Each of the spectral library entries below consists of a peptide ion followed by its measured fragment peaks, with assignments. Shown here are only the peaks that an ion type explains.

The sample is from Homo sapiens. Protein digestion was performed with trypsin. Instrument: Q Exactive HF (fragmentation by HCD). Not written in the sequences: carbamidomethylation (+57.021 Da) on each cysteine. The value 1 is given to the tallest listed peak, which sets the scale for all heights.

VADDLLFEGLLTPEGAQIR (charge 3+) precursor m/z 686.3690
[120.081, 0.431] = imm(F)
[171.113, 0.099] = b2
[175.119, 0.056] = y1
[227.100, 0.049] = internal PE
[284.125, 0.100] = internal PEG
[385.710, 0.409] = y7^2
[544.315, 0.334] = y5
[627.334, 0.060] = b6
[673.366, 0.068] = y6
[770.413, 1.000] = y7
[871.462, 0.305] = y8
[960.458, 0.203] = b9
[966.524, 0.052] = y9-H2O
[984.541, 0.085] = y9
Match confidence: 99%